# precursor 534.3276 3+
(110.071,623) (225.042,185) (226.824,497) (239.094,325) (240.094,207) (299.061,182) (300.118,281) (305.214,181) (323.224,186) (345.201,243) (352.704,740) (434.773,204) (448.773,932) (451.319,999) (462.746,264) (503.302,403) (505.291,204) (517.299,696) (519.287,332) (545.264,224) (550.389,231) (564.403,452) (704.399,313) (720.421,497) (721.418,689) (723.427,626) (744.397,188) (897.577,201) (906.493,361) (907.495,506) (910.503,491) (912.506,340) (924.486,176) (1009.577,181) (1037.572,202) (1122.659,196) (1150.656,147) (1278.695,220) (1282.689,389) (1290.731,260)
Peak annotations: y1 451.319; b4(2+) 352.704; y2 564.403; b7(2+) 519.287; b4 704.399; b6(2+) 462.746; b7 1037.572; y5 897.577; a8 1122.659; b5-NH3 744.397; a7 1009.577; intact tag 305.214; b6 924.486; b8 1150.656
Likeliest peptide: [TMTpro]-RGADGYLLK[TMTpro], probability 0.98
PTMs: a TMTpro tag on the N-terminus and a TMTpro tag on K9 | Molecular formula: C60[13C]14H123N15[15N]4O19 | Share of listed intensity explained: 31% | Bonds covered: 4 of 8 | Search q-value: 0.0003 | Measured neutral mass: 1599.961 Da | Stretches of unproven order: R1-D4, G5-Y6

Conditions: The digesting enzyme was trypsin. Measured on Orbitrap Fusion Lumos.